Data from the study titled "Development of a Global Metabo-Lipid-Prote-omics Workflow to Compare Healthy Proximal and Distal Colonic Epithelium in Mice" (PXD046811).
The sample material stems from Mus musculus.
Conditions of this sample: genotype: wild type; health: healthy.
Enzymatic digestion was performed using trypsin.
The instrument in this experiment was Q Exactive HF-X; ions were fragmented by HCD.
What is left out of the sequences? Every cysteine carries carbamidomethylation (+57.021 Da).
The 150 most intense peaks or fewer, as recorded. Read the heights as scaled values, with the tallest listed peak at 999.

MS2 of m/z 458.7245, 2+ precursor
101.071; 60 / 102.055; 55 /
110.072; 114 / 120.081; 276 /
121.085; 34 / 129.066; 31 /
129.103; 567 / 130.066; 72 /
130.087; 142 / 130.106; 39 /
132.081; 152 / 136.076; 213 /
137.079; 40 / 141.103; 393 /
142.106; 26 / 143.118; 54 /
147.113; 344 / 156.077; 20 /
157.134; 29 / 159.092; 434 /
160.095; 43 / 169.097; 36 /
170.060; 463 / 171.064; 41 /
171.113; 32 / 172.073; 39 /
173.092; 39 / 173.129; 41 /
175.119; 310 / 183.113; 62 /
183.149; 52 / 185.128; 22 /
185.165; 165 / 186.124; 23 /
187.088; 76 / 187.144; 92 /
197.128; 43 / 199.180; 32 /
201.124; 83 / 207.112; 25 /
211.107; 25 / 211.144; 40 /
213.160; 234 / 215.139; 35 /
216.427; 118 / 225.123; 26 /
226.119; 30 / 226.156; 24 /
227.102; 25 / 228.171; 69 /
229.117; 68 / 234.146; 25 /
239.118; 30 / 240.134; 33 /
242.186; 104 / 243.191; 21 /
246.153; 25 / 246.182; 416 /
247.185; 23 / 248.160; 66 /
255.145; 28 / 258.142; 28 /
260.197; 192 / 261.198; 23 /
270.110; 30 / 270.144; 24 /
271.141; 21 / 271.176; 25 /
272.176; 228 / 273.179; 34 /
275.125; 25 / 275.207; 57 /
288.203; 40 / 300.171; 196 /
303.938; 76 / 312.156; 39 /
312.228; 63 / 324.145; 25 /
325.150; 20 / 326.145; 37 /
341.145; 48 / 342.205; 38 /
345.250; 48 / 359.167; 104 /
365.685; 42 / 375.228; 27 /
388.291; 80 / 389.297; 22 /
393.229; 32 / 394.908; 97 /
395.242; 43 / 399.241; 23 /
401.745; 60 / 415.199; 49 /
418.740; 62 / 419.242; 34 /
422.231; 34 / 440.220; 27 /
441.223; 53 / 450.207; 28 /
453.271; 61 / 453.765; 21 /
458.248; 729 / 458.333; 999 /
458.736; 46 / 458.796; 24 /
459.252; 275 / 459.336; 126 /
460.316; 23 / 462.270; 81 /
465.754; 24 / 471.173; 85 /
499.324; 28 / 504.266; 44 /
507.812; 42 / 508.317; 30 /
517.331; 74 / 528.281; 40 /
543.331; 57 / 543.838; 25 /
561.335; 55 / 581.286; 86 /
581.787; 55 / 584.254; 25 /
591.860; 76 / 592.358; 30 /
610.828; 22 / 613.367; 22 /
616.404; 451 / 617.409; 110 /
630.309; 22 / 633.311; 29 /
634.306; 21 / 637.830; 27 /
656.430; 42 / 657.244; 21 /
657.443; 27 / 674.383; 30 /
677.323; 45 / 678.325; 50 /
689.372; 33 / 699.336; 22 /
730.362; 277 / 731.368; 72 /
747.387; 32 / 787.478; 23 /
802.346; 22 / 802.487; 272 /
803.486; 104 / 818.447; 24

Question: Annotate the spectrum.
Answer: 129.103 is y1-H2O | 159.092 is imm. W | 147.113 is y1 | 730.362 is y6 | 260.197 is y2 | 130.087 is y1-NH3 | 242.186 is y2-H2O | 731.368 is y6 M+1 | 102.055 is imm. E | 504.266 is y4 | 160.095 is imm. W M+1 | 365.685 is y6++ | 130.106 is y1-H2O M+1 | 633.311 is y5 | 450.207 is precursor-NH3++ | 375.228 is y3 | 261.198 is y2 M+1 | 243.191 is y2-H2O M+1

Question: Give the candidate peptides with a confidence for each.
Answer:
* WPEEDLK, probability 99%
Apparently also in the isolation window: IWVELKK, 2+, precursor 458.29. Ions: 275.207 is y2 | 300.171 is b2 | 388.291 is y3 | 399.241 is b3 | 517.331 is y4 | 528.281 is b4 | 616.404 is y5 | 802.487 is y6